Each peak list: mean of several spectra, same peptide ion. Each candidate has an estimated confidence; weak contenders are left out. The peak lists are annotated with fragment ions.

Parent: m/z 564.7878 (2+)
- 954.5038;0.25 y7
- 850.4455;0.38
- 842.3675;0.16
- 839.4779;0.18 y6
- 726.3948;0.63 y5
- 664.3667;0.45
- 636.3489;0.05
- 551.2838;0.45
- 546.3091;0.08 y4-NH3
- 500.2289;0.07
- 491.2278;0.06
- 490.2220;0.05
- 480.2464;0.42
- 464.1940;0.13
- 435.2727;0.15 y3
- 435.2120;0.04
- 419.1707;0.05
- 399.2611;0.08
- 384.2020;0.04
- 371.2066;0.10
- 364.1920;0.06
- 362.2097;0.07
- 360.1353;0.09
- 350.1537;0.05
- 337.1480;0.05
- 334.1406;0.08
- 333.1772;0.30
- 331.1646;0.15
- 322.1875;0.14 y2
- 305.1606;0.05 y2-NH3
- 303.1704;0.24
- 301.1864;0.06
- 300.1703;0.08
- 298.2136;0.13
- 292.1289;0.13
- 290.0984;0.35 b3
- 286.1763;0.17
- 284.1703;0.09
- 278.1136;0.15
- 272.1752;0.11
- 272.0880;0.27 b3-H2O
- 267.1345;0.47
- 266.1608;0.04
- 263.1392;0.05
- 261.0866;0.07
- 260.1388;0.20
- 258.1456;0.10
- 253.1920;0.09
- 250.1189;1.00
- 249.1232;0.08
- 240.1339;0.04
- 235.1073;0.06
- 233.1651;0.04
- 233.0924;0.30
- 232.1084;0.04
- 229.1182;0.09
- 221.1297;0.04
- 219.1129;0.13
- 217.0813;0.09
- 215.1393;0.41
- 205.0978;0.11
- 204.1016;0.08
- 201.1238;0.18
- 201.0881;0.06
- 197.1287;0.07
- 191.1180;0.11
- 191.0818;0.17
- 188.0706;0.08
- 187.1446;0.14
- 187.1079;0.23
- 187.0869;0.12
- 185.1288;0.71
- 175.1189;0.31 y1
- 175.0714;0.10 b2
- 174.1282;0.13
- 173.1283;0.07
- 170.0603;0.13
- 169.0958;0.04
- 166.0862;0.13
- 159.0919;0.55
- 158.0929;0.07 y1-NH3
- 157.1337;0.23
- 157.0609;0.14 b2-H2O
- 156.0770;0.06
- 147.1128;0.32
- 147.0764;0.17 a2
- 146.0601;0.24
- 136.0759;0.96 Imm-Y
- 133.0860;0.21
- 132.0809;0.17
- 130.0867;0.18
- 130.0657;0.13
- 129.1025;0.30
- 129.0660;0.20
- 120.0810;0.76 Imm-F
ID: SSDLYQLFR [99%]
Calculated monoisotopic mass: 1127.5611 Da | Share of listed intensity explained: 26% | Organism: Escherichia coli

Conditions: The biological material was derived from Escherichia coli. The fragmentation method was HCD.